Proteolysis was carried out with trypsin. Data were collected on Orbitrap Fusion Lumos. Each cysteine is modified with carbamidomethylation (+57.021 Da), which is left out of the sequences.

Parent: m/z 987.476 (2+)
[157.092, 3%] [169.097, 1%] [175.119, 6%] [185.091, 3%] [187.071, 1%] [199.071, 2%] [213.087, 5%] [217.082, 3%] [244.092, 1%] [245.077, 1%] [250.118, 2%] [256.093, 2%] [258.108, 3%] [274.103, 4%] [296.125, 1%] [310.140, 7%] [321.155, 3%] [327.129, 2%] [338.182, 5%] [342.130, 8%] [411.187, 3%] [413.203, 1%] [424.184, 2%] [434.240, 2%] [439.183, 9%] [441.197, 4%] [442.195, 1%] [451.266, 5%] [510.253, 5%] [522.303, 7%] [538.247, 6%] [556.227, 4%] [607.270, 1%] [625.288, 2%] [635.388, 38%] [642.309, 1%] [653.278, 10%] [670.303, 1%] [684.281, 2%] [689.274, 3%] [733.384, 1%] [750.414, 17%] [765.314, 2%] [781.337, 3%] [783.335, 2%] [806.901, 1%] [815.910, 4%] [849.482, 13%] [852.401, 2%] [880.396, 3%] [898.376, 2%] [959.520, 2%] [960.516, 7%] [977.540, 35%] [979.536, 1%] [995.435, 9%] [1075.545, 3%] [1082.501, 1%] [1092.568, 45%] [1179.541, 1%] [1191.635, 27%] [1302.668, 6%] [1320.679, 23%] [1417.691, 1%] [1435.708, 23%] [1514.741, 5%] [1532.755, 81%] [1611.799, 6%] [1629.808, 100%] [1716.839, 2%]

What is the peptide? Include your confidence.
AGESPPDEVDQVDLALYR
Match probability: 99%
Competing matches: -

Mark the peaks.
175.119 [y1], 185.091 [int SP], 187.071 [int GE], 199.071 [int ES-H2O], 213.087 [int PD], 217.082 [int ES], 244.092 [int DQ], 245.077 [int DE], 256.093 [int GES-H2O], 258.108 [b3], 274.103 [int GES], 310.140 [int PPD], 321.155 [y2-NH3], 327.129 [b4-H2O], 338.182 [y2], 342.130 [int PDE], 411.187 [int ESPP], 424.184 [b5-H2O], 434.240 [y3-NH3], 439.183 [int PPDE], 441.197 [int PDEV], 442.195 [b5], 451.266 [y3], 522.303 [y4], 538.247 [int PPDEV], 556.227 [int PDEVD], 635.388 [y5], 653.278 [int PPDEVD], 684.281 [int PDEVDQ], 733.384 [y6-NH3], 750.414 [y6], 806.901 [y14-NH3++], 849.482 [y7], 960.516 [y8-NH3], 977.540 [y8], 1075.545 [y9-NH3], 1092.568 [y9], 1191.635 [y10], 1302.668 [y11-H2O], 1320.679 [y11], 1417.691 [y12-H2O], 1435.708 [y12], 1514.741 [y13-H2O], 1532.755 [y13], 1611.799 [y14-H2O], 1629.808 [y14], 1716.839 [y15]

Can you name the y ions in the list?
y1, y2, y3, y4, y5, y6, y7, y8, y9, y10, y11, y12, y13, y14 and y15.

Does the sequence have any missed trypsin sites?
Count: 0.

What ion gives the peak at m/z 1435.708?
Peak at m/z 1435.708, assigned y12: the last 12 residues (DEVDQVDLALYR), charge 1+.